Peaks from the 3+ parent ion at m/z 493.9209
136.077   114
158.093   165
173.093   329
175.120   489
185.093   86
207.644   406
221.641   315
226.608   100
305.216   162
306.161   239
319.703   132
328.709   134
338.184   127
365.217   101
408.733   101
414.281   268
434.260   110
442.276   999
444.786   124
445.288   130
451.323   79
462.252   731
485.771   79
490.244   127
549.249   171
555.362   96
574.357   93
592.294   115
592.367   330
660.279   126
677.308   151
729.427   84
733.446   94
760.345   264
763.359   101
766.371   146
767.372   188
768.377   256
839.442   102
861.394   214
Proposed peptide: [+304.2071]-HLTM[+15.9949]QNEMR
Confidence in the match: 99%
Alternatives: none
Error: +7.7 ppm
Backbone bonds with an ion: 7 of 8
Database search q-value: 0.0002
From protein: Plasminogen receptor (KT) (Plgrkt, Q9D3P8)
Organism: Mus musculus
Observed mass: 1478.741 Da
Order not fixed by the main ion series: N6-E7
Peak identities: 158.093 y1-NH3; 175.120 y1; 221.641 b1++; 305.216 cleaved tag; 306.161 y2; 319.703 b3-H2O++; 328.709 b3++; 414.281 a1; 442.276 b1; 549.249 y4; 555.362 b2; 660.279 y5-NH3; 677.308 y5; 760.345 y6-CH4SO; 861.394 y7-CH4SO

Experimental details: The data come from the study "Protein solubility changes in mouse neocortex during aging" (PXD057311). The sample under study is from Mus musculus. Sample details: run type: fraction series; material: neocortex; fraction: basic pH fraction 54. Proteolysis was carried out with trypsin. How were the spectra acquired? On Orbitrap Exploris 480, using HCD.